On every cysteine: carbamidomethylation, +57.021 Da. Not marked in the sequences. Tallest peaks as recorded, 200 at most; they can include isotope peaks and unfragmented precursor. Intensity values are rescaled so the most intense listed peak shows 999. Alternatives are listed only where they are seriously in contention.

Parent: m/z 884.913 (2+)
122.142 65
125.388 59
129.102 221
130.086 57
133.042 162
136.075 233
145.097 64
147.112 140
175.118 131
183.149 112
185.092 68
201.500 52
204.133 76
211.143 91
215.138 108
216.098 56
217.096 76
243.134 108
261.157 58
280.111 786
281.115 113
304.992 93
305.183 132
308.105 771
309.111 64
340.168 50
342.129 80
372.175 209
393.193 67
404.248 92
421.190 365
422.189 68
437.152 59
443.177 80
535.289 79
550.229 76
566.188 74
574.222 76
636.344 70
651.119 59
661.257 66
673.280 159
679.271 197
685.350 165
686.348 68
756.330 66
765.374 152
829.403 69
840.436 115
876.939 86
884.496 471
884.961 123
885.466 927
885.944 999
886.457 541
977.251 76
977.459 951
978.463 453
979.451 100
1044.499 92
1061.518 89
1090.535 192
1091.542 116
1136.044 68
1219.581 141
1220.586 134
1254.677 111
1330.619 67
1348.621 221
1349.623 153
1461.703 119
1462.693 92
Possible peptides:
  CFIEEIPDETMVTGK [99%]
Modified residues: only the fixed ones
Intensity explained: 57%
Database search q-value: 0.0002
Measured neutral mass: 1767.811 Da
Identified fragments:
977.459  y9
280.111  a2
308.105  b2
978.463  y9 iso1
421.190  b3
1348.621  y12
129.102  y1-H2O
372.175  IEE internal
679.271  b5
1090.535  y10
133.042  a1
673.280  PDETMV internal
1349.623  y12 iso1
765.374  y7
1219.581  y11
147.112  y1
1220.586  y11 iso1
305.183  y3
1461.703  y13
1091.542  y10 iso1
281.115  a2 iso1
183.149  IP-CO internal
243.134  IE internal
215.138  IE-CO internal
404.248  y4
211.143  IP internal
342.129  PDE internal
443.177  PDET internal
535.289  y5
204.133  y2
550.229  b4
636.344  y6
422.189  b3 iso1
1330.619  y12-H2O
393.193  a3
661.257  b5-H2O
309.111  b2 iso1
261.157  FI internal
130.086  y1-NH3

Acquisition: Digestion: trypsin. Fragmentation: HCD; instrument: Q Exactive HF-X.